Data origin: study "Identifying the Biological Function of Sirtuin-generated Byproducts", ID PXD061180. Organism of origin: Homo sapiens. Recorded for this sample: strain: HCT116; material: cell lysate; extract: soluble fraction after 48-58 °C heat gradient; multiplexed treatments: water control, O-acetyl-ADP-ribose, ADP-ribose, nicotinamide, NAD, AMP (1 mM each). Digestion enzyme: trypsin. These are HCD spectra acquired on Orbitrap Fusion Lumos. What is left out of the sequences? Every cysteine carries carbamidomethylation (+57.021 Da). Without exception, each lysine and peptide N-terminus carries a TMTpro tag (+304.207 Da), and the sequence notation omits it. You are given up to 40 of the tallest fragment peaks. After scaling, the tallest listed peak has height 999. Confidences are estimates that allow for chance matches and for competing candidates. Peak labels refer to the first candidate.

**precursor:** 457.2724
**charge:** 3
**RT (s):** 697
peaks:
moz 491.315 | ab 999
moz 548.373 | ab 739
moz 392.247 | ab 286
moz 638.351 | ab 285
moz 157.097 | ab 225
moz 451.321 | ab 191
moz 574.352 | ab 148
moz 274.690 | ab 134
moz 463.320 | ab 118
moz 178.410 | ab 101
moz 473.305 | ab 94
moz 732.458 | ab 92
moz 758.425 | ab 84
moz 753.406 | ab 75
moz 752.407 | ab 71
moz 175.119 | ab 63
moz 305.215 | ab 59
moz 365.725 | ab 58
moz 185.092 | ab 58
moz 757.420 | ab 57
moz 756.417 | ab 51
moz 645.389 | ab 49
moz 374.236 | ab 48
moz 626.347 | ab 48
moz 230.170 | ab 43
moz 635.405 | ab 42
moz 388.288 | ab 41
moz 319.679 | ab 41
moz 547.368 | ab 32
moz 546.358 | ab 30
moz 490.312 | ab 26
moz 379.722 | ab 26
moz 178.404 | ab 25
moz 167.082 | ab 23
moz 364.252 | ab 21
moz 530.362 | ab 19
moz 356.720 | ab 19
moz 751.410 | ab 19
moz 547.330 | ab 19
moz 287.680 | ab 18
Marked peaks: {"157.097": "int PS-CO", "167.082": "int PS-H2O", "185.092": "int PS", "274.690": "y2++", "305.215": "intact tag", "364.252": "a1", "392.247": "b1", "451.321": "y1", "463.320": "a2", "473.305": "b2-H2O", "491.315": "b2", "530.362": "y2-H2O", "548.373": "y2", "574.352": "b3-CH4SO", "635.405": "y3", "638.351": "b3", "732.458": "y4"}
Sequence: SVM[Oxidation]PSPK (confidence 99%)
PTMs: oxidation on M3; Formula: C48[13C]14H106N10[15N]4O17S; Monoisotopic mass: 1368.7932 Da; Mass error: +1.6 ppm; Explained intensity: 77%; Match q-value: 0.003; Precursor neutral mass: 1368.795 Da